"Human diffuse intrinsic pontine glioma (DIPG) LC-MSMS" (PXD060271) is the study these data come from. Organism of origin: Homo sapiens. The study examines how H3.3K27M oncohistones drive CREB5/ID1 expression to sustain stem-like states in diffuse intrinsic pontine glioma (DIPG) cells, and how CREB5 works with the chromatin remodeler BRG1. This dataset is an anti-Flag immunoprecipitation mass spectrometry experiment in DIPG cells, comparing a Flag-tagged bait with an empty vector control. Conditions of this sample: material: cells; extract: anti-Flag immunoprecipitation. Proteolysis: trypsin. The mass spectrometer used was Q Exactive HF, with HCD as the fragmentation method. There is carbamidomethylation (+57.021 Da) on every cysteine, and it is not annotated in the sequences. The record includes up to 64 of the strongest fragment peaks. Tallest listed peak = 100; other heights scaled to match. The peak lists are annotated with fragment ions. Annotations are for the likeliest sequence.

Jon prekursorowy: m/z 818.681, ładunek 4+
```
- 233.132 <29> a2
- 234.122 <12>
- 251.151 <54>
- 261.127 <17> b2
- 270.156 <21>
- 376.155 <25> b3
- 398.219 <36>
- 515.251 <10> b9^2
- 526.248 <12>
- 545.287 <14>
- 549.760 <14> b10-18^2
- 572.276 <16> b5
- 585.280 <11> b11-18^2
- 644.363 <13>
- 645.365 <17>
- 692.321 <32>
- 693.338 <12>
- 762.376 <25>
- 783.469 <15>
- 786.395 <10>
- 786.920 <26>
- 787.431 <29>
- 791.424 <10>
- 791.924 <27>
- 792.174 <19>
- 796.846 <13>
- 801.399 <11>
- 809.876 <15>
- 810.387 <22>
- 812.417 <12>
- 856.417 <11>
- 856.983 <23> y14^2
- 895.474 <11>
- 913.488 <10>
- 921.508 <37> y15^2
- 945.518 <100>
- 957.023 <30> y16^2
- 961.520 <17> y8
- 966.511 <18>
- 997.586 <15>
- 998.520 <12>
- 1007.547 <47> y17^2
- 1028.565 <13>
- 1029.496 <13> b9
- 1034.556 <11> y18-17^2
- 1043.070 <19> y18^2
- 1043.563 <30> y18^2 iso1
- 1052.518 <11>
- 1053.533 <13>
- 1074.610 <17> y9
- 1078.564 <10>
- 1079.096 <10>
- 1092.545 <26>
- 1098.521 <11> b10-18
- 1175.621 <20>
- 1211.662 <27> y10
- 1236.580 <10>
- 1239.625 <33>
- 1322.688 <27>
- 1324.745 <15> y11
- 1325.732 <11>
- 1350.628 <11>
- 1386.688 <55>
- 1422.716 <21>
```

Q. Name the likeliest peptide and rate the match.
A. M[Oxidation]IDPVKEEASAATAEFLQLHLESVEELKK
Certainty: 99%

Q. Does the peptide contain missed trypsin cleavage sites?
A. Missed cleavage count: 2; located after K6 and K28.

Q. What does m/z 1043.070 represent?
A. m/z 1043.070 is y18^2: the last 18 residues (ATAEFLQLHLESVEELKK), charge 2+.